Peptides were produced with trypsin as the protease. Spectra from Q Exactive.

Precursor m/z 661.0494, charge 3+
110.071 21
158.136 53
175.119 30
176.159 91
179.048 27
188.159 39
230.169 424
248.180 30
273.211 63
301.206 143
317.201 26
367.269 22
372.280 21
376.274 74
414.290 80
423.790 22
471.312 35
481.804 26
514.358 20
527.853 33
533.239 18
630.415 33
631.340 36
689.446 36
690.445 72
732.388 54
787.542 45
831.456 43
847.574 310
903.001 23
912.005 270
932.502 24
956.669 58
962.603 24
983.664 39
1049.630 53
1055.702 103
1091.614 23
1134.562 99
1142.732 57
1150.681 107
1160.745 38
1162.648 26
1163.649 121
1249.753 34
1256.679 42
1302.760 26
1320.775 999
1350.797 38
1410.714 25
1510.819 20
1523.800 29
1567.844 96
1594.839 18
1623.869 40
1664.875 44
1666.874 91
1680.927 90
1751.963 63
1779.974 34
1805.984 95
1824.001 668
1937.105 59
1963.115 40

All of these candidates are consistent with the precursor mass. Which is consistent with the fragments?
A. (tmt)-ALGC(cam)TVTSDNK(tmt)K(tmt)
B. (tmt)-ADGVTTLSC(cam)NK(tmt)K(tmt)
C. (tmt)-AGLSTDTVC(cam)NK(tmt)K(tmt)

Which one? A, (tmt)-ALGC(cam)TVTSDNK(tmt)K(tmt). b and y ions that find a matching peak: 20 for A, 6 for B and 8 for C.

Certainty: very high, 99%
Annotated peaks: 230.169 is cleaved tag | 273.211 is a(1) | 301.206 is b(1) | 367.269 is y(2)^2 | 376.274 is y(1) | 414.290 is b(2) | 471.312 is b(3) | 481.804 is y(4)^2 | 631.340 is b(4) | 732.388 is b(5) | 831.456 is b(6) | 847.574 is y(3) | 932.502 is b(7) | 962.603 is y(4) | 1049.630 is y(5) | 1134.562 is b(9) | 1150.681 is y(6) | 1249.753 is y(7) | 1350.797 is y(8) | 1510.819 is y(9) | 1567.844 is y(10) | 1680.927 is y(11)